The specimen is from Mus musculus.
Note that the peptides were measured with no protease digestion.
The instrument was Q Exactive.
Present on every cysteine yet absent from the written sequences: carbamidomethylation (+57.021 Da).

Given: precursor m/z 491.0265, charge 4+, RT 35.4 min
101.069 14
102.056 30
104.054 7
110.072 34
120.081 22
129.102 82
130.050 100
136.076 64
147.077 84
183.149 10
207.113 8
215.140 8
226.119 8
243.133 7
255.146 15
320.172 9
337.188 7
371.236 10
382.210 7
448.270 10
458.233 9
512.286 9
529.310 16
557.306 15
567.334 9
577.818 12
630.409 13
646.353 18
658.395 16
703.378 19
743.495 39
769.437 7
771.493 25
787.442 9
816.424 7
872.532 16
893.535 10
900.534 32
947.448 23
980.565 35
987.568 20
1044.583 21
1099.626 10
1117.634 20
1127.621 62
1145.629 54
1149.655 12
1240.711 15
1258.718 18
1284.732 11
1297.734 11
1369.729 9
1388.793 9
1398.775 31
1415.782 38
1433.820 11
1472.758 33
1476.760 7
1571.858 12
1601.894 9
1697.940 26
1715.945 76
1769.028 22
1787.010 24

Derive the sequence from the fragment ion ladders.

Charge 4+ and m/z 491.0265 put the neutral mass of the precursor at 1960.077 Da.

y series, reading in from the C-terminus, initial value water plus a proton (19.018):
y1 147.077: +128.059 = Q
y(n) 646.353: +499.276 = an unassigned stretch
y(n) 703.378: +57.025 = G
Beyond the last y ion, up to the whole peptide (MH+): 1257.71 = an unassigned stretch

b series (read from the N-terminus; start 1.007, a proton):
b2 320.172: +319.165 = a gap, perhaps R + Y
b3 448.270: +128.098 = K
b5 658.395: +210.125 = a gap, perhaps L/I + P
b6 771.493: +113.098 = L/I
b7 900.534: +129.041 = E
b8 987.568: +87.034 = S
b9 1044.583: +57.015 = G
b10 1145.629: +101.046 = T
b11 1258.718: +113.089 = L/I
b(n) 1601.894: +343.176 = an unassigned stretch
b(n) 1715.945: +114.051 = N
Spacing between the final b ion and MH+ minus water: 227.13 = a gap, perhaps A + R, or L/I + N, or Q + V

Across the two ladders, b 1601.894 to the complement of y 646.353: 286.16 = an unassigned stretch
Across the two ladders, b 1715.945 to the complement of y 147.077: 99.07 = V

What the steps support is <gap 319.165>K<gap 210.125>LESGTLG<gap 286.16>NVQ; they leave the rest open. L stands for leucine or isoleucine, which have the same mass.

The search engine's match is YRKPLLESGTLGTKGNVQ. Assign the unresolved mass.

- YR: calculated 319.164, observed 319.165
- PL: calculated 210.137, observed 210.125
- TKG: calculated 286.164, observed 286.16
Calculated mass 1960.074 Da; observed 1960.077 Da.

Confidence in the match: 99%
Fragment assignments:
* 102.056 = imm(E)
* 130.050 = y1-17
* 136.076 = imm(Y)
* 147.077 = y1
* 215.140 = internal TL
* 243.133 = internal LE
* 320.172 = b2
* 448.270 = b3
* 630.409 = a5
* 646.353 = y6
* 658.395 = b5
* 703.378 = y7
* 743.495 = a6
* 771.493 = b6
* 872.532 = a7
* 900.534 = b7
* 987.568 = b8
* 1044.583 = b9
* 1117.634 = a10
* 1127.621 = b10-18
* 1145.629 = b10
* 1240.711 = b11-18
* 1258.718 = b11
* 1297.734 = b12-18
* 1398.775 = b13-18
* 1601.894 = b15
* 1697.940 = b16-18
* 1715.945 = b16